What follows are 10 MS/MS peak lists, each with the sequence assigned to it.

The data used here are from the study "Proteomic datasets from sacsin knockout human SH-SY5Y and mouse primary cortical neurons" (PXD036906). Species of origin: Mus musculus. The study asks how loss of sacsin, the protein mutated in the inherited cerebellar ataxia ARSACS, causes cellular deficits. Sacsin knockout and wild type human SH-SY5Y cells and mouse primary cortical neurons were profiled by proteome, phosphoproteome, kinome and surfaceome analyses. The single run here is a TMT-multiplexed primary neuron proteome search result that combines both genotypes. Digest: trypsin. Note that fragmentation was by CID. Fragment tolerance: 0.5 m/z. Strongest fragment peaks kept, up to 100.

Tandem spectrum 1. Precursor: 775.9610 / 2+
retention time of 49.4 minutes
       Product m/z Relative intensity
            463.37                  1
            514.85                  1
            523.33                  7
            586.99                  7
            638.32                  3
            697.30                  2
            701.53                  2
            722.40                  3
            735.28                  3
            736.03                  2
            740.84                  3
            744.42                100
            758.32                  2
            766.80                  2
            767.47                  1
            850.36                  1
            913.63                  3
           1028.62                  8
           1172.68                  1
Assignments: 523.33 -> y2 +FK[+229.1629] | 638.32 -> y3 +D | 913.63 -> b4 | 1028.62 -> b5 +D | 735.28 -> y4-H2O
Rank 1: [+229.1629]-K[+229.1629]NPDDFK[+229.1629]
P(correct): 0.95

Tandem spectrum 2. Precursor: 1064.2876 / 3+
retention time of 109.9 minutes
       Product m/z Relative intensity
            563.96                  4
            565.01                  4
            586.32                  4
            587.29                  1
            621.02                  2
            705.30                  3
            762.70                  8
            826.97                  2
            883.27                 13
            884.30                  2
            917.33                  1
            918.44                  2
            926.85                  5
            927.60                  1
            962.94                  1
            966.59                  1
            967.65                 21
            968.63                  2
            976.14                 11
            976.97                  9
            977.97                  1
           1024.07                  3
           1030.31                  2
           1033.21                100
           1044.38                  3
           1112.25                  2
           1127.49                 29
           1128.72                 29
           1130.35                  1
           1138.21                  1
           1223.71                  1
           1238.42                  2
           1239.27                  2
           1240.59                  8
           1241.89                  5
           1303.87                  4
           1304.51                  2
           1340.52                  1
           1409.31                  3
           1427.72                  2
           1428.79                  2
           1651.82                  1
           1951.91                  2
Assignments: 586.32 -> y3 +PLK[+229.1629] | 1127.49 -> y8 | 1240.59 -> y9 +I | 621.02 -> y9(2+) | 762.70 -> b10(2+) | 1651.82 -> b11 +Q | 826.97 -> b11(2+) | 926.85 -> b13(2+) +LS | 976.14 -> b14(2+) +V | 1238.42 -> b19(2+) | 587.29 -> y3 M+1
Rank 1: [+229.1629]-LK[+229.1629]PC[+57.0215]PAGIIDQLSVIPNSNEPLK[+229.1629]
P(correct): 0.99

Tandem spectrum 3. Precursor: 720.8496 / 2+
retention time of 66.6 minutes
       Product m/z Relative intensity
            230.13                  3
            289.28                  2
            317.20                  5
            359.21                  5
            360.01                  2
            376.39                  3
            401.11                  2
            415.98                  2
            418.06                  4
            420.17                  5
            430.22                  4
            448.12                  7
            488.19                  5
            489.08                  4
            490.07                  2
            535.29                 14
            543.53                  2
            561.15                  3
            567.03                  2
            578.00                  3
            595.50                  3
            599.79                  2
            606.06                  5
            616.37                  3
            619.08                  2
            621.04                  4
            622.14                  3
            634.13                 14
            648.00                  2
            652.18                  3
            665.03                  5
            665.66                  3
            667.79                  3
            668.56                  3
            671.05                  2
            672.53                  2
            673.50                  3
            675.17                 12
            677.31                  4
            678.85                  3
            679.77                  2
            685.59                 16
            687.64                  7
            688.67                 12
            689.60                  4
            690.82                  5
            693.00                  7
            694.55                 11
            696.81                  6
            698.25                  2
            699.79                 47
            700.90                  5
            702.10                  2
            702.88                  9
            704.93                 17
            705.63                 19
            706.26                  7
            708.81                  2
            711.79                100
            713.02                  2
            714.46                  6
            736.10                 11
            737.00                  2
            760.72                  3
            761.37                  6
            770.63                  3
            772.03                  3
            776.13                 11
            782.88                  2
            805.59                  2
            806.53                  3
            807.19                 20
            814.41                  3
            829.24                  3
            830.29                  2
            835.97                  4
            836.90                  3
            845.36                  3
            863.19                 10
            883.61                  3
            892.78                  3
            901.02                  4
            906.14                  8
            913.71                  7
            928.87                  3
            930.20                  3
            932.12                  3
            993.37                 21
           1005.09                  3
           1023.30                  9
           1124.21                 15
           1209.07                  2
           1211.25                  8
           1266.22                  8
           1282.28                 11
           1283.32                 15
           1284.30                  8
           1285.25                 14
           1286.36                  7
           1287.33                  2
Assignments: 418.06 -> y3 +WGR | 578.00 -> y4 +C[+57.0215] | 665.03 -> y5 +S | 736.10 -> y6 +A | 807.19 -> y7 +A | 906.14 -> y8 +V | 993.37 -> y9 +S | 1124.21 -> y10 +M | 448.12 -> b2 +[+229.1629]-SM | 535.29 -> b3 +S | 634.13 -> b4 +V | 704.93 -> b5 +A | 776.13 -> b6 +A | 863.19 -> b7 +S | 1023.30 -> b8 +C[+57.0215] | 1266.22 -> b10 +WG | 648.00 -> y5-NH3 | 845.36 -> b7-H2O | 420.17 -> a2 | 606.06 -> a4 | 711.79 -> p-H2O(2+) | 737.00 -> y6 M+1
Rank 1: [+229.1629]-SMSVAASC[+57.0215]WGR
P(correct): 0.99

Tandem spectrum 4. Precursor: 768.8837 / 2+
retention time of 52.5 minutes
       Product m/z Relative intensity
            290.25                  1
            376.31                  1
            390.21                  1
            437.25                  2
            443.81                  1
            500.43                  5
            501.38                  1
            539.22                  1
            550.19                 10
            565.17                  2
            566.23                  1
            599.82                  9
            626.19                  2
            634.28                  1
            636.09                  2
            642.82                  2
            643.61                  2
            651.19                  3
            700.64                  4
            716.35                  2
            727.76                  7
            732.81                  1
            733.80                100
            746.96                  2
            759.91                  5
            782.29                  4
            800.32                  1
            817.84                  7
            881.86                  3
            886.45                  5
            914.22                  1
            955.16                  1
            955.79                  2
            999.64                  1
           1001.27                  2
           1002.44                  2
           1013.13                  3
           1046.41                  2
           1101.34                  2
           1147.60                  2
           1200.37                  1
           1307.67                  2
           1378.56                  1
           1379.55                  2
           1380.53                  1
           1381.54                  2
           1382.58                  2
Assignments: 886.45 -> y5 | 1147.60 -> y7 +TC[+57.0215] | 651.19 -> b3 +[+229.1629]-C[+57.0215]TC[+57.0215] | 759.91 -> p-H2O(2+)
Rank 1: [+229.1629]-C[+57.0215]TC[+57.0215]PYSYK[+229.1629]
P(correct): 0.90

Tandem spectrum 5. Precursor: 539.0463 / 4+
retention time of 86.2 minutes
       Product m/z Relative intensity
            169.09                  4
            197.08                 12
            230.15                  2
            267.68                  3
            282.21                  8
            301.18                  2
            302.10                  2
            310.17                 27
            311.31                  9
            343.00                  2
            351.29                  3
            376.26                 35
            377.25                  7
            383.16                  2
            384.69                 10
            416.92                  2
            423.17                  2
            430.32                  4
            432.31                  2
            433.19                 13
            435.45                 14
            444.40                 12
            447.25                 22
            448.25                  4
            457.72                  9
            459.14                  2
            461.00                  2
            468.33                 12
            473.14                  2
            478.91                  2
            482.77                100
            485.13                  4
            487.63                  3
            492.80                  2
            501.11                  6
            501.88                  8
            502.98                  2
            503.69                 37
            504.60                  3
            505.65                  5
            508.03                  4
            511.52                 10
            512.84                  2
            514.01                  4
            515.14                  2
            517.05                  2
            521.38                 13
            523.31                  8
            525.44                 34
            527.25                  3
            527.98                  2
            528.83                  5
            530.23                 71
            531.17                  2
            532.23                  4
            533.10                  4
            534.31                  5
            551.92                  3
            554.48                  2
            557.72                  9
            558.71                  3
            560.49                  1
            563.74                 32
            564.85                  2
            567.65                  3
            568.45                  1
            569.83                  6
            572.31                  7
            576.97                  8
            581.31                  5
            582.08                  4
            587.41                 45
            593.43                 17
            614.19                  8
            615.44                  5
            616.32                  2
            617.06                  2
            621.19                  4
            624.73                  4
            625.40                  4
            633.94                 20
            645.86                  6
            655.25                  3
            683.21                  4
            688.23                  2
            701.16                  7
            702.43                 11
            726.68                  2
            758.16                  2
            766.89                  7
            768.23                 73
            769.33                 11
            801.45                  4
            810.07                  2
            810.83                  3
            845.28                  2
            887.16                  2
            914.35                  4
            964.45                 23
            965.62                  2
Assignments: 376.26 -> y1 +K[+229.1629] | 447.25 -> y2 +A | 534.31 -> y3 +S | 576.97 -> y9(2+) | 633.94 -> y10(2+) +N | 614.19 -> b4 | 444.40 -> b6(2+) +SW | 702.43 -> b11(2+) | 377.25 -> y1 M+1 | 448.25 -> y2 M+1
Rank 1: [+229.1629]-ALAESWNAAFLESSAK[+229.1629]
P(correct): 0.90

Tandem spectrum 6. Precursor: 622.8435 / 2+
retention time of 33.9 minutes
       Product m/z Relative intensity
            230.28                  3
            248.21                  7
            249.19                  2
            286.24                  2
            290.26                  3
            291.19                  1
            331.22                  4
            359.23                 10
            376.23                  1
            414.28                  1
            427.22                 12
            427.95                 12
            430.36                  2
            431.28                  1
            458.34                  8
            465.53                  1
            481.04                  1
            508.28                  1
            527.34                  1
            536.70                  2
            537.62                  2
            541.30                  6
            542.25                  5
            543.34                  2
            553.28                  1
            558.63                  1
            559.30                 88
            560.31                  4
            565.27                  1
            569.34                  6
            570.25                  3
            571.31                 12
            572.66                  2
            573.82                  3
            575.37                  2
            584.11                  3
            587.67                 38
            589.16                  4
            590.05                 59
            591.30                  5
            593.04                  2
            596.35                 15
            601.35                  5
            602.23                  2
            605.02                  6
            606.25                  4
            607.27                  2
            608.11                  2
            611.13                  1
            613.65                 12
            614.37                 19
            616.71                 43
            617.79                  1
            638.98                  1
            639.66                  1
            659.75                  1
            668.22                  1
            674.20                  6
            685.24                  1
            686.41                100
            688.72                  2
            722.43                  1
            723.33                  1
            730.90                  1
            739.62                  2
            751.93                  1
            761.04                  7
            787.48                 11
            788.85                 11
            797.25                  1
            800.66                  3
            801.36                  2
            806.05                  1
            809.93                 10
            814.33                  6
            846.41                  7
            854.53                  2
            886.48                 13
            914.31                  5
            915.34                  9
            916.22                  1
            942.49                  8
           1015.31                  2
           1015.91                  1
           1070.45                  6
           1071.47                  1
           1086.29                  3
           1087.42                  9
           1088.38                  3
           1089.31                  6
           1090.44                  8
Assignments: 559.30 -> y4 | 787.48 -> y6 +LD | 886.48 -> y7 +V | 359.23 -> b1 +[+229.1629]-E | 458.34 -> b2 +V | 571.31 -> b3 +L | 686.41 -> b4 +D | 814.33 -> b5 +Q | 942.49 -> b6 +Q | 1070.45 -> b7 +Q | 286.24 -> y2-NH3 | 541.30 -> y4-H2O | 331.22 -> a1 | 613.65 -> p-H2O(2+) | 560.31 -> y4 M+1 | 1071.47 -> b7 M+1
Rank 1: [+229.1629]-EVLDQQQR
P(correct): 0.99

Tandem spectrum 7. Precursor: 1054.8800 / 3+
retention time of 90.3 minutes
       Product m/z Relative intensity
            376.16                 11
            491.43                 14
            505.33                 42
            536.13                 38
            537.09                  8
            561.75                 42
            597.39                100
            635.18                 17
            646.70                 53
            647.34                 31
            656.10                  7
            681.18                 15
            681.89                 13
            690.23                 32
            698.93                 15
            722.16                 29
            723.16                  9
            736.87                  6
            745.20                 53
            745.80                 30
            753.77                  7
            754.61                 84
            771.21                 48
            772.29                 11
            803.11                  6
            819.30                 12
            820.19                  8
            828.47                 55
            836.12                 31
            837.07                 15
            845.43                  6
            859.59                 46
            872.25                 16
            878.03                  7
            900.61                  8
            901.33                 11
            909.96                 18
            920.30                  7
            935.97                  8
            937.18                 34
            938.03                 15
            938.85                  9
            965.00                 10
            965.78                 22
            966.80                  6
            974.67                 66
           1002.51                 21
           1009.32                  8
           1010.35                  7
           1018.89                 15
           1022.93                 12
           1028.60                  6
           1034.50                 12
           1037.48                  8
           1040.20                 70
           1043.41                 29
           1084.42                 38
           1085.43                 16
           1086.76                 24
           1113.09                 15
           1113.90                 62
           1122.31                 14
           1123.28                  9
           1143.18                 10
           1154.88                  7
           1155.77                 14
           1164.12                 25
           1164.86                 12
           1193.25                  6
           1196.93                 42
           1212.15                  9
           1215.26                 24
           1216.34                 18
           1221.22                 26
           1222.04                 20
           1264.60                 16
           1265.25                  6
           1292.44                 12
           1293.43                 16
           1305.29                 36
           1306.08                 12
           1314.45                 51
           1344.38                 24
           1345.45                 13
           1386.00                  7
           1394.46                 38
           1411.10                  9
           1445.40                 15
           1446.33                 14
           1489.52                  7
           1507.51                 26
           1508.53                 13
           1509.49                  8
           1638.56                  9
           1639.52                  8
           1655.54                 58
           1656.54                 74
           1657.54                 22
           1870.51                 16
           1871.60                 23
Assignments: 376.16 -> y1 +K[+229.1629] | 536.13 -> y2 +C[+57.0215] | 635.18 -> y3 +V | 722.16 -> y4 +S | 836.12 -> y5 +N | 937.18 -> y6 +T | 1084.42 -> y7 +F | 1215.26 -> y8 +M | 1344.38 -> y9 +E | 1445.40 -> y10 +T | 1655.54 -> y12 +PL | 828.47 -> y12(2+) | 935.97 -> y14(2+) +SQ | 1196.93 -> y19(2+) | 1411.10 -> y23(2+) | 656.10 -> b4 | 771.21 -> b5 +D | 872.25 -> b6 +T | 1009.32 -> b7 +H | 505.33 -> b7(2+) | 1122.31 -> b8 +L | 561.75 -> b8(2+) | 1193.25 -> b9 +A | 597.39 -> b9(2+) | 1292.44 -> b10 +V | 646.70 -> b10(2+) | 690.23 -> b11(2+) +S | 1507.51 -> b12 +Q | 754.61 -> b12(2+) | 803.11 -> b13(2+) +P | 859.59 -> b14(2+) +L | 909.96 -> b15(2+) +T | 974.67 -> b16(2+) +E | 1040.20 -> b17(2+) +M | 1113.90 -> b18(2+) +F | 1164.12 -> b19(2+) +T | 1221.22 -> b20(2+) +N | 1264.60 -> b21(2+) +S | 1314.45 -> b22(2+) +V | 1394.46 -> b23(2+) +C[+57.0215] | 920.30 -> y6-NH3 | 1489.52 -> b12-H2O | 745.20 -> b12-H2O(2+) | 1154.88 -> b19-H2O(2+) | 819.30 -> y5-NH3 or y12-H2O(2+) | 537.09 -> y2 M+1 | 723.16 -> y4 M+1 | 772.29 -> b5 M+1 | 837.07 -> y5 M+1 | 938.03 -> y6 M+1 | 1085.43 -> y7 M+1 | 1123.28 -> b8 M+1 | 1216.34 -> y8 M+1 | 1345.45 -> y9 M+1 | 1446.33 -> y10 M+1 | 1508.53 -> b12 M+1 | 1656.54 -> y12 M+1
Rank 1: [+229.1629]-ISPEDTHLAVSQPLTEMFTNSVC[+57.0215]K[+229.1629]
P(correct): 0.99

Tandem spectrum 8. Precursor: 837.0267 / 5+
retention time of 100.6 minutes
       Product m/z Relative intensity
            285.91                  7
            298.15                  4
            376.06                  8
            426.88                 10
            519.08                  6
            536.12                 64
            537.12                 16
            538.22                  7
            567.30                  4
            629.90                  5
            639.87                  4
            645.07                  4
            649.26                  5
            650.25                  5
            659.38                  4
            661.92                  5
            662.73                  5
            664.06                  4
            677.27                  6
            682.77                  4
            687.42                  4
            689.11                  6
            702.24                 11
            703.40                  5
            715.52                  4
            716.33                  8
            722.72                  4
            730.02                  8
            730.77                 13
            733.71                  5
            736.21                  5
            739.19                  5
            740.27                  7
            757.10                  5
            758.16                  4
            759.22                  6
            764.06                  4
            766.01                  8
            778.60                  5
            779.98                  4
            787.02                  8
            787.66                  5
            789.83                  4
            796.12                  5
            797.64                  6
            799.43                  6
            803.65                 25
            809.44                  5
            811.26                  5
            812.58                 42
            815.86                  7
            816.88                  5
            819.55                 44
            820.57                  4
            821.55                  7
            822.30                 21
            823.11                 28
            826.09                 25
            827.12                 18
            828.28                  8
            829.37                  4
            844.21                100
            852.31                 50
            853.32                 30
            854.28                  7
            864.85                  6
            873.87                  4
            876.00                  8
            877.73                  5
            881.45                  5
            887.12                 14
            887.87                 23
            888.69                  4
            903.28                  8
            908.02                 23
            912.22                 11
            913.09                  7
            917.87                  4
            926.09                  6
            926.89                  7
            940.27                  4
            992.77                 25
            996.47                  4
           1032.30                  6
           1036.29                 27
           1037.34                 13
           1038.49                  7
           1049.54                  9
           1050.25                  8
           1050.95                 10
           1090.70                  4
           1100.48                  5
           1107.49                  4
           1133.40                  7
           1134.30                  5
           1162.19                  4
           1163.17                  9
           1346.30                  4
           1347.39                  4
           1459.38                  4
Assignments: 376.06 -> y1 +K[+229.1629] | 536.12 -> y2 +C[+57.0215] | 649.26 -> y3 +I | 736.21 -> y4 +S | 823.11 -> y5 +S | 844.21 -> y13(2+) | 887.12 -> y14(2+) +S | 992.77 -> y16(2+) +PI | 1050.25 -> y17(2+) +D | 739.19 -> b5 | 852.31 -> b6 +L | 426.88 -> b6(2+) | 1036.29 -> b8 +PS | 1133.40 -> b9 +P | 826.09 -> b14(2+) | 537.12 -> y2 M+1 | 853.32 -> b6 M+1 | 1037.34 -> b8 M+1 | 1134.30 -> b9 M+1
Rank 1: [+229.1629]-APMPLLPSPPPPEPESSEDPISPPEPQDLSSSIC[+57.0215]K[+229.1629]
P(correct): 0.90

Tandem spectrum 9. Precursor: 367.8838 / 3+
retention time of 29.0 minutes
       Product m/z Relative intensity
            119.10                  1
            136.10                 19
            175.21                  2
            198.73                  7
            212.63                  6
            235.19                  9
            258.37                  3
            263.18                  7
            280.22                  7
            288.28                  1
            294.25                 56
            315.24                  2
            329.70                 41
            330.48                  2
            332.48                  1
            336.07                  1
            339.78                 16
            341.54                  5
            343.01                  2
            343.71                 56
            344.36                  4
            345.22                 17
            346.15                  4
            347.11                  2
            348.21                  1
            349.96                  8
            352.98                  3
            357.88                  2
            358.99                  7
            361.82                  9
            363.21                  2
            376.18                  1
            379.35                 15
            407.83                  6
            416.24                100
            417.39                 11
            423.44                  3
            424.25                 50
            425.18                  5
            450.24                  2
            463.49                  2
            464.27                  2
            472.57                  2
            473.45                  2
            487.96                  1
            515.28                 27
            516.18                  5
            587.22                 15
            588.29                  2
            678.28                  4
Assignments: 175.21 -> y1 +R | 345.22 -> y3 +GL | 416.24 -> y4 +A | 515.28 -> y5 +V | 258.37 -> y5(2+) | 678.28 -> y6 +Y | 339.78 -> y6(2+) | 424.25 -> b2 +[+229.1629]-GH | 212.63 -> b2(2+) | 587.22 -> b3 +Y | 294.25 -> b3(2+) | 343.71 -> b4(2+) +V | 379.35 -> b5(2+) +A | 407.83 -> b6(2+) +G | 361.82 -> p-H2O(3+) | 136.10 -> immonium Y | 417.39 -> y4 M+1 | 425.18 -> b2 M+1 | 516.18 -> y5 M+1 | 588.29 -> b3 M+1
Rank 1: [+229.1629]-GHYVAGLR
P(correct): 0.99

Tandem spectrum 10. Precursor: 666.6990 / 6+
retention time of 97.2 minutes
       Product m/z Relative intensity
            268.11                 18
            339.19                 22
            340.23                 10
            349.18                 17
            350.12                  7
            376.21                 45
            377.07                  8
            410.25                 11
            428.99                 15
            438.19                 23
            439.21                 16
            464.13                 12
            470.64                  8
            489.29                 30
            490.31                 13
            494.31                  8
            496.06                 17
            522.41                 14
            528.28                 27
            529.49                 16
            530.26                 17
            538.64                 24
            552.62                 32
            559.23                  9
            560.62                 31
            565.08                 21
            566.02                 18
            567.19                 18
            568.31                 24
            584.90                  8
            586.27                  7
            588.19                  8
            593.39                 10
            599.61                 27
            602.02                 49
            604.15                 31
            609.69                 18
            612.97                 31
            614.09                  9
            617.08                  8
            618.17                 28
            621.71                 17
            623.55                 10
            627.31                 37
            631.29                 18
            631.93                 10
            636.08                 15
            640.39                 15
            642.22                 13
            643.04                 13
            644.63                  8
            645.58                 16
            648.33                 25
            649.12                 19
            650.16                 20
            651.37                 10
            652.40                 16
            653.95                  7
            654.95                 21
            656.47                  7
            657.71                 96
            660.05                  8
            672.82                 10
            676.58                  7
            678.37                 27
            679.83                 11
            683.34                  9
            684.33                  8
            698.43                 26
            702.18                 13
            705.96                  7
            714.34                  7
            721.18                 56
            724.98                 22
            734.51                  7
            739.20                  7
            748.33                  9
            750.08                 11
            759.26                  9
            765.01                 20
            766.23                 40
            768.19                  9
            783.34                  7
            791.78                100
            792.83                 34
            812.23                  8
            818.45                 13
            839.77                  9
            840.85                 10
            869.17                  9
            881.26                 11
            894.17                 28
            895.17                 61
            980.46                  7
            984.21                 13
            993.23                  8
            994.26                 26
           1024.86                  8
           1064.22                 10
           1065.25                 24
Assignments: 376.21 -> y1 +K[+229.1629] | 489.29 -> y2 +L | 618.17 -> y3 +E | 705.96 -> b12(2+) | 734.51 -> b13(2+) +G | 791.78 -> b14(2+) +D | 1024.86 -> b19(2+) | 377.07 -> y1 M+1 | 490.31 -> y2 M+1
Rank 1: [+229.1629]-EAVRPSAVGEGQGDPPGDVLPTPLAPMPLAEVELK[+229.1629]
P(correct): 0.90